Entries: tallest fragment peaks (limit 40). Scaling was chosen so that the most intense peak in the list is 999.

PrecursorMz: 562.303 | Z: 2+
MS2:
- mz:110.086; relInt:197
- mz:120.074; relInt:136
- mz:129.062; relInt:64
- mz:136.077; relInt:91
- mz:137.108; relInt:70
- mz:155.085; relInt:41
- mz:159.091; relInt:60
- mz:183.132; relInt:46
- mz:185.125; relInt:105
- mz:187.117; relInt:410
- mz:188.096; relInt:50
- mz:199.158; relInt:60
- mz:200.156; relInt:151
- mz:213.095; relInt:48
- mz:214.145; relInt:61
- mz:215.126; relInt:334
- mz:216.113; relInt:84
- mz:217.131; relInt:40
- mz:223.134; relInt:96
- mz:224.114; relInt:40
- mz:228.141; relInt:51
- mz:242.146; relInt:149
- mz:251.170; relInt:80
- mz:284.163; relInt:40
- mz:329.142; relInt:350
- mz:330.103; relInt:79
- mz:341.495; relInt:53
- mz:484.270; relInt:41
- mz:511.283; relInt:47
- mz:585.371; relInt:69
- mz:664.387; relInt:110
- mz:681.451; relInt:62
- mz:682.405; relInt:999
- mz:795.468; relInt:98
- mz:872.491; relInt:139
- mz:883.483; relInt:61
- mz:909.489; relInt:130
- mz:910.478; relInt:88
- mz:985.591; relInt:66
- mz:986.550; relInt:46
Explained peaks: y1+ (185.125), y2+ (242.146), b3+ (329.142), y4+ (484.270), y8+ (909.489), y8+ iso1 (910.478)
Match: DVNIPTLEGR[Label:13C(6)15N(4)]
ID confidence: confident
Modified residues: a heavy SILAC label on R10
Molecular formula: C41[13C]6H80N10[15N]4O17
Monoisotopic mass: 1122.5909 Da
Matched intensity: 17%
Backbone bonds with an ion: 5 of 9
Species: Homo sapiens
Precursor neutral mass: 1122.591 Da
Order not fixed by the main ion series: D1-V2, I4-T6, L7-E8

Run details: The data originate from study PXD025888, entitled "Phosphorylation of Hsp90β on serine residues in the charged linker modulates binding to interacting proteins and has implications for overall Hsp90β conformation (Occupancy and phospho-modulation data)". Sample: Homo sapiens. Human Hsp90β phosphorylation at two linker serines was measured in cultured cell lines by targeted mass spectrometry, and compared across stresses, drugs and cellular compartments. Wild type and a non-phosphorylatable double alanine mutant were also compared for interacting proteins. Measurements were performed with Orbitrap Fusion as the instrument.